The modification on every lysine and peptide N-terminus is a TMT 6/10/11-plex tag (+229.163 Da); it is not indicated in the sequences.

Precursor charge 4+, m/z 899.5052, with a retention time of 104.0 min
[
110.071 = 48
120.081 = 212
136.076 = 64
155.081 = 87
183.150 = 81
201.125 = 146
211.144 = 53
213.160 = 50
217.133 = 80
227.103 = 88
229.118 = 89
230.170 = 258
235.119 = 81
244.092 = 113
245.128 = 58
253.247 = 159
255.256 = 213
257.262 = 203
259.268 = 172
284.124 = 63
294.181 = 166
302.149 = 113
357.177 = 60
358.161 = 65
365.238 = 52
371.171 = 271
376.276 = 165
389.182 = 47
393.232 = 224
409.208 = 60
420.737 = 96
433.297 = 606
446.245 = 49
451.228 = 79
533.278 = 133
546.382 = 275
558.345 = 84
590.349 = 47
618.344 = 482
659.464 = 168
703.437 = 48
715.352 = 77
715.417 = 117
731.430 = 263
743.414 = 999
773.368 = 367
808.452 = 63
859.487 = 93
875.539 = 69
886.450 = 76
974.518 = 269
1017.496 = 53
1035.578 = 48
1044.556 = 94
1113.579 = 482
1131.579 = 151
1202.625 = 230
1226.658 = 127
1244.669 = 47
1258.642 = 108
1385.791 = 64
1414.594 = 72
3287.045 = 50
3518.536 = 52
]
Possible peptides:
1) SESPLPFGSIVVLEDPLTVGPELNSELIGK	probable
Mods: only the fixed ones | Molecular formula: C158[13C]8H270N34[15N]2O51 | Error: +1.9 ppm | Share of listed intensity explained: 46% | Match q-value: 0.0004 | From protein: Dirigent protein (KIW84_032295, A0A9D4XSX2) | Protein positions: 72-101 | Precursor neutral mass: 3593.992 Da
Ions assigned: immonium F = 120.08, cleaved tag = 230.17, int GPE = 284.12, int PFG = 302.15, int ELN = 357.18, int LED = 358.16, y1+ = 376.28, int PFGS = 389.18, y2+ = 433.30, b2+ = 446.25, b3+ = 533.28, y3+ = 546.38, y4+ = 659.46, a5+ = 715.42, b5+ = 743.41, y6+ = 875.54, b8+ = 1044.56, b9-H2O+ = 1113.58, b9+ = 1131.58, b10-H2O+ = 1226.66, b10+ = 1244.67, y11+ = 1385.79

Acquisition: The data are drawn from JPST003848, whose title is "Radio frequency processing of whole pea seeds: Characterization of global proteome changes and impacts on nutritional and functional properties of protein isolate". Source species: Lathyrus oleraceus subsp. oleraceus. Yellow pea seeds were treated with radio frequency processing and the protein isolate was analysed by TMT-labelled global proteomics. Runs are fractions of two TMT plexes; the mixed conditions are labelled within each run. The sample: material: seed protein isolate. The proteins underwent trypsin digestion. What were the spectra measured on? Q Exactive.